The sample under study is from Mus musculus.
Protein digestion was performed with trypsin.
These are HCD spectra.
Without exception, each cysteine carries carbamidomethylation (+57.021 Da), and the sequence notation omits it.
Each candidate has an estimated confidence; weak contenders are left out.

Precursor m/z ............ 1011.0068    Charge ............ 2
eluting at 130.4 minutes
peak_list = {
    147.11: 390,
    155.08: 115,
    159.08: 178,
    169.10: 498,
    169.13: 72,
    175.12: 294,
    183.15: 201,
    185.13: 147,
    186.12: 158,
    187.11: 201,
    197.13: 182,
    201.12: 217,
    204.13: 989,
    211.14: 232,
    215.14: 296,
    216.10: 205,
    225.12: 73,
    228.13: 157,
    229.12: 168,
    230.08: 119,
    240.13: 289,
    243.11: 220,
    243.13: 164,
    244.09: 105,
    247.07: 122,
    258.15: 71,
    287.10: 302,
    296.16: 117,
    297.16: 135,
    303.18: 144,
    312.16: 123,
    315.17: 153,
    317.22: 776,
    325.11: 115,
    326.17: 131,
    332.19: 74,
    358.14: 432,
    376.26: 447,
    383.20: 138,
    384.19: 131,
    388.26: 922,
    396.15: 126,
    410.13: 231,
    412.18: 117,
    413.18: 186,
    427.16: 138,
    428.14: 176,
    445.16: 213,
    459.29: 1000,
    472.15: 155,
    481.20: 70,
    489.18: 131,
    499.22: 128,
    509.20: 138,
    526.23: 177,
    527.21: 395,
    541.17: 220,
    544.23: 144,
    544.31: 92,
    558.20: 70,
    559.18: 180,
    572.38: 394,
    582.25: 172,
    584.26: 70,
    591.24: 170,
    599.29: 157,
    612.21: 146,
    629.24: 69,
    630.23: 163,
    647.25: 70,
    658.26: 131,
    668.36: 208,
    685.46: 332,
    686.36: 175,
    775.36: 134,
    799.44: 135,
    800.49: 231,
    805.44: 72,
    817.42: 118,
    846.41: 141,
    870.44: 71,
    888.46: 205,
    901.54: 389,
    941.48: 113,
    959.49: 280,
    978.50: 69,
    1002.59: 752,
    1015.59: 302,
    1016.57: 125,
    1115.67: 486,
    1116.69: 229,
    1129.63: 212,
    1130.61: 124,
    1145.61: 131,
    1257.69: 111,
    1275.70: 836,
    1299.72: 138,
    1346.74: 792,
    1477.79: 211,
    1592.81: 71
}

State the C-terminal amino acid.
The residue is lysine (K).

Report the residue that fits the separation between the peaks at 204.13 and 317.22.
The observed gap, 113.09, agrees with the residue mass of leucine or isoleucine (L/I), 113.08.

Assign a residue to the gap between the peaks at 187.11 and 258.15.
Difference 71.04, in line with alanine (A) (residue mass 71.04).

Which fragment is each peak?
147.11 = y1 | 204.13 = y2 | 317.22 = y3 | 388.26 = y4 | 459.29 = y5 | 572.38 = y6 | 685.46 = y7 | 800.49 = y8 | 901.54 = y9 | 1002.59 = y10 | 1115.67 = y11 | 1275.70 = y12 | 1346.74 = y13 | 1477.79 = y14 | 1592.81 = y15 | 187.11 = b2 | 258.15 = b3 | 315.17 = b4 | 544.23 = b6 | 186.12 = y2-18 | 1257.69 = y12-18 | 169.10 = b2-18 | 240.13 = b3-18 | 297.16 = b4-18 | 412.18 = b5-17 | 526.23 = b6-18 | 527.21 = b6-17 | 658.26 = b7-17 | 159.08 = SA internal | 185.13 = LA internal | 197.13 = LT-18 internal | 201.12 = DL-28 internal | 215.14 = LT internal | 216.10 = SAG internal | 229.12 = DL internal | 230.08 = ND internal | 243.11 = AGN internal | 247.07 = DM internal | 287.10 = GND internal | 358.14 = AGND internal

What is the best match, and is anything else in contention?
VSAGNDMACLTTDLLAALGK [99%]